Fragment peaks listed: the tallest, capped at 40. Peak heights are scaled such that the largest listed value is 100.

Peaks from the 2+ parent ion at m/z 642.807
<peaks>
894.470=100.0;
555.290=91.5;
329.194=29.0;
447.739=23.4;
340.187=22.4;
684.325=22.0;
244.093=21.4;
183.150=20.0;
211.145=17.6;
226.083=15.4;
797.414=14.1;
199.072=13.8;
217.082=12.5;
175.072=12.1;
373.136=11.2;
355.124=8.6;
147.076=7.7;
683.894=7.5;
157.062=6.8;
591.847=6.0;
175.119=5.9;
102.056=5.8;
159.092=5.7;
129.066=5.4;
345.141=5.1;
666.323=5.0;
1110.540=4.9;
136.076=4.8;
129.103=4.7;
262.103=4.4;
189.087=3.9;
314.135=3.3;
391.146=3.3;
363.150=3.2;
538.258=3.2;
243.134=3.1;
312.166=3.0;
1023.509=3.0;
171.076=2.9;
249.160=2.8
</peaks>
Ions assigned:
* 175.119 = y1 +R
* 329.194 = y3 +PG
* 555.290 = y5 +PE
* 684.325 = y6 +E
* 797.414 = y7 +L
* 894.470 = y8 +P
* 447.739 = y8++
* 1023.509 = y9 +E
* 1110.540 = y10 +S
* 175.072 = b2 +SS
* 262.103 = b3 +S
* 391.146 = b4 +E
* 312.166 = y3-NH3
* 538.258 = y5-NH3
* 666.323 = y6-H2O
* 157.062 = b2-H2O
* 244.093 = b3-H2O
* 373.136 = b4-H2O
* 147.076 = a2
* 363.150 = a4
* 183.150 = internal PL-CO
* 189.087 = internal SE-CO
* 199.072 = internal SE-H2O
* 211.145 = internal PL
* 217.082 = internal SE
* 243.134 = internal LE
* 314.135 = internal SEP
* 340.187 = internal EPL
* 102.056 = immonium E
Peptide: SSSEPLEPEPGR
Reliability: 99%
Alternative assignments: none
Calculated mass: 1283.5994 Da
Intensity explained: 87%
Bond coverage: 8 of 11
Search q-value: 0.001
Protein match: Prolyl hydroxylase EGLN2 (EGLN2, Q96KS0)
Residues: 20-31
Species: Homo sapiens
Measured neutral mass: 1283.599 Da
Peptide ends: one end was not made by the enzyme
Residues whose order the peaks leave open: P8-E9, P10-G11

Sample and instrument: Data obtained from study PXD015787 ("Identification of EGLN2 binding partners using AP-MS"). The sample was sourced from Homo sapiens. Conditions of this sample: material: cell lysate GST pull-down; extract: GST affinity purification, tryptic peptides. The peptides result from digestion with trypsin. The measurements used Q Exactive as the mass spectrometer and HCD for fragmentation.